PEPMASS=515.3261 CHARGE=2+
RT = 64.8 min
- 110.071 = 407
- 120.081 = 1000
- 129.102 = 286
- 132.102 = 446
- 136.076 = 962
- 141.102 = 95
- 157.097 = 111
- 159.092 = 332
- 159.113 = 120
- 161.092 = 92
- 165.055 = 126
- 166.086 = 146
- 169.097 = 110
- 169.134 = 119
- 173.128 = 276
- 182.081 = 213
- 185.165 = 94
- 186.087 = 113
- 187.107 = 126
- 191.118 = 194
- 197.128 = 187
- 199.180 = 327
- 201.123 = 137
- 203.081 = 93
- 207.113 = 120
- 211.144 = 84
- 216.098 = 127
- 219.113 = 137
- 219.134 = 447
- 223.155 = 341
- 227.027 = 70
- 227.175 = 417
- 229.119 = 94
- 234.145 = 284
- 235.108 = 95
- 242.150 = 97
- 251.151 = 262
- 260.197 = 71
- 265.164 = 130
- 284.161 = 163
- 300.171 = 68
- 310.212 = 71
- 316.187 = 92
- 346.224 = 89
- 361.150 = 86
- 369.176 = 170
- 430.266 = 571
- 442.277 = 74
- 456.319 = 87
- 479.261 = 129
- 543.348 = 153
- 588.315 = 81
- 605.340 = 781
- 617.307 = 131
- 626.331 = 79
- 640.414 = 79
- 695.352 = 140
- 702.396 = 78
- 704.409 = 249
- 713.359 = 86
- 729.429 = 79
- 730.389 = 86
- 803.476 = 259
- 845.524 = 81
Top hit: LLVVPLGRY
Certainty: very strong
Modified residues: none
Elemental formula: C50H84N12O11
Calculated monoisotopic mass: 1028.6383 Da
Backbone bonds with an ion: 4 of 8
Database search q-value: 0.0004
Protein: GTPase IMAP family member 4 (GIMAP4, Q9NUV9)
Residues: 118-126
Precursor neutral mass: 1028.638 Da
Peak assignments: imm(Y) at 136.076, y1 at 182.081, a2 at 199.180, b2 at 227.175, internal VPL at 310.212, y5-17 at 588.315, y5 at 605.340, y6 at 704.409, y7 at 803.476
Probable second peptide in the scan: HILDFSPSL (2+, m/z 514.77): y1 at 132.102, y2 at 219.134, b2 at 251.151, y3 at 316.187, b4 at 479.261, b5 at 626.331, b6 at 713.359

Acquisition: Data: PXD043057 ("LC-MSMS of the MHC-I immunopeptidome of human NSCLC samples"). This sample is of Homo sapiens origin. Experimental condition: material: lung tumor tissue; clinical group: non-small cell lung carcinoma; extract: MHC class I immunoprecipitation (W6/32), eluted peptides. The samples were not digested with a protease. For these measurements the instrument was orbitrap.